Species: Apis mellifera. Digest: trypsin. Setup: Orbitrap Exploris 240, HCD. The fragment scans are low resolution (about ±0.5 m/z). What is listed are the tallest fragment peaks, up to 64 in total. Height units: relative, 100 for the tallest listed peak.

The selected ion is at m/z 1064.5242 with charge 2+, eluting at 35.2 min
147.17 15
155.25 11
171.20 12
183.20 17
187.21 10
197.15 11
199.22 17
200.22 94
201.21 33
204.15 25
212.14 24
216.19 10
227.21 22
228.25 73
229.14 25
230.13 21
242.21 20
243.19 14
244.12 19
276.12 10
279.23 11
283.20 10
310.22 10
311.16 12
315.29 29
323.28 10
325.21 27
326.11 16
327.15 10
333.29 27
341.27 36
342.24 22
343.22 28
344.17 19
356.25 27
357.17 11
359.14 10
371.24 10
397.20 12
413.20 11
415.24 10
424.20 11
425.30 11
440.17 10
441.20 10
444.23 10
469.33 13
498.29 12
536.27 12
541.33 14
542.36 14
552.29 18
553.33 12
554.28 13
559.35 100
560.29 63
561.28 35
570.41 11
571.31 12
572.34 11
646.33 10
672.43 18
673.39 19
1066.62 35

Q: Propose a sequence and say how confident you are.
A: NIIQTIQDGDTEQLPEEGK
Chance of being right: 99%
Next best: none in contention

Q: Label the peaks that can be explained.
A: 559.35: y5+, 200.22: a2+, 228.25: b2+, 341.27: b3+, 333.29: y3+, 204.15: y2+, 672.43: y6+, 552.29: b5-H2O+, 147.17: y1+, 542.36: a5+ or y5-NH3+, 541.33: y5-H2O+, 469.33: b4+, 570.41: b5+, 444.23: y4-H2O+, 187.21: y2-NH3+, 323.28: b3-H2O+